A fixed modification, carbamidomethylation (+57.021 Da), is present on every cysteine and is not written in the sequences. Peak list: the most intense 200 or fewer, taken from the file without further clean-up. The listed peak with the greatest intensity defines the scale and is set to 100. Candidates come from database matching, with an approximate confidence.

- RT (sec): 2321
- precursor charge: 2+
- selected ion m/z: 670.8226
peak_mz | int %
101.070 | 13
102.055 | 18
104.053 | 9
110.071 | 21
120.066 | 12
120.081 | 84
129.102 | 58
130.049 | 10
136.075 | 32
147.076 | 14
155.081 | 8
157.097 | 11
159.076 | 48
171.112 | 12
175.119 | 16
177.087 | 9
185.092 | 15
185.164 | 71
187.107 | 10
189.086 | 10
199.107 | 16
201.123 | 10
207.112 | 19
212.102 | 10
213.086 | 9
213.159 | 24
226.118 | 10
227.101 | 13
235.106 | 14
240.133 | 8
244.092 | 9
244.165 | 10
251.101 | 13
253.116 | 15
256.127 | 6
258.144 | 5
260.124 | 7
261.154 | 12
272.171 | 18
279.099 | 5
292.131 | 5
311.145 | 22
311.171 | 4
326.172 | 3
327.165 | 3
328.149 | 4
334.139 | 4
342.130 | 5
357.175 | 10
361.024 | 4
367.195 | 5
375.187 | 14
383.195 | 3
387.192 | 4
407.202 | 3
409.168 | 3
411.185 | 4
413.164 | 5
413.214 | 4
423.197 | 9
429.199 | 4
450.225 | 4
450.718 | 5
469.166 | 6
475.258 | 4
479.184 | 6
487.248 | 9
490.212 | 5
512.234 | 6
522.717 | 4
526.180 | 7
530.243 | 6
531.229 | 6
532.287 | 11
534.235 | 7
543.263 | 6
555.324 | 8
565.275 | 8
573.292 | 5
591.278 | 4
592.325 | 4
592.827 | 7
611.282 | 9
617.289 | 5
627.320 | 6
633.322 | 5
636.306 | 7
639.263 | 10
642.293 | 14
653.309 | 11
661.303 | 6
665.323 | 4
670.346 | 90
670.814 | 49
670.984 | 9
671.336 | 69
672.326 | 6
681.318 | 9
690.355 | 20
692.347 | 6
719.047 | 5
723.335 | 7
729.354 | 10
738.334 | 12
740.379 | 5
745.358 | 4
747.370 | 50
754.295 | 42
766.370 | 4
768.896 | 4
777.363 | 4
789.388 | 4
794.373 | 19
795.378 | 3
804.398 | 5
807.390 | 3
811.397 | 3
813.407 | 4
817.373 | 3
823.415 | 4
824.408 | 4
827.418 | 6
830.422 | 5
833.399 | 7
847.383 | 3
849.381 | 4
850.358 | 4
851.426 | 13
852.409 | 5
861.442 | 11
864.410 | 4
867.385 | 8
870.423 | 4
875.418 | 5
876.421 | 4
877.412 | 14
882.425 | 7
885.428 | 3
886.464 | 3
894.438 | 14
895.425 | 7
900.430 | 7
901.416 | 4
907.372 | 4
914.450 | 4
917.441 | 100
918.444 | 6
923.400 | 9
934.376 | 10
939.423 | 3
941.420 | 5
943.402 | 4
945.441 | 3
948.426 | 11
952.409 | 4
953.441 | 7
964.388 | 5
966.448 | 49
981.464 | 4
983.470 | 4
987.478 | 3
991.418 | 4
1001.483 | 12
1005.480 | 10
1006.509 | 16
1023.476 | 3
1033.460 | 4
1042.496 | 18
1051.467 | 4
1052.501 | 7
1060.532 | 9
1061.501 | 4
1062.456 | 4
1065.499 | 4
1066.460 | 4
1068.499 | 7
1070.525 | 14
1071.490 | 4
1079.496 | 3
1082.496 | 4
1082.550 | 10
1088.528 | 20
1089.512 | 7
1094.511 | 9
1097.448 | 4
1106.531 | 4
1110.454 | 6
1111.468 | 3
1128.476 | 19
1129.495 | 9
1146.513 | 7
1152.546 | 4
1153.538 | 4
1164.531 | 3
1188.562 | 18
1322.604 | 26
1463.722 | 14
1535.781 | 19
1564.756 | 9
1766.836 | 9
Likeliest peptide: VISDEHGIDPTGT
Certainty: secure, 99%
Precursor error: +3.8 ppm
Matched intensity: 19%
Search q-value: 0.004
Precursor neutral mass: 1339.631 Da
Order taken from the database: V1-I2, S3-H6, P10-T11
Peak assignments: {"102.055": "y1-H2O", "110.071": "imm. H", "120.066": "y1", "159.076": "y2-H2O", "177.087": "y2", "185.164": "a2", "213.159": "b2", "256.127": "internal PTG", "260.124": "y3-H2O", "326.172": "internal IDP", "357.175": "y4-H2O", "375.187": "y4", "423.197": "internal HGID", "469.166": "internal SDEH", "490.212": "y5", "611.282": "b12 2+", "670.814": "parent 2+", "681.318": "b6", "738.334": "b7", "851.426": "b8", "966.448": "b9", "1110.454": "y11-H2O", "1128.476": "y11"}

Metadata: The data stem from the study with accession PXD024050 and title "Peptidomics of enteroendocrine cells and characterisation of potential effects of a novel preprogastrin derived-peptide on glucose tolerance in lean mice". The sample analysed here came from Mus musculus. No protease was used to prepare these peptides. Measurements were performed with Q Exactive as the instrument.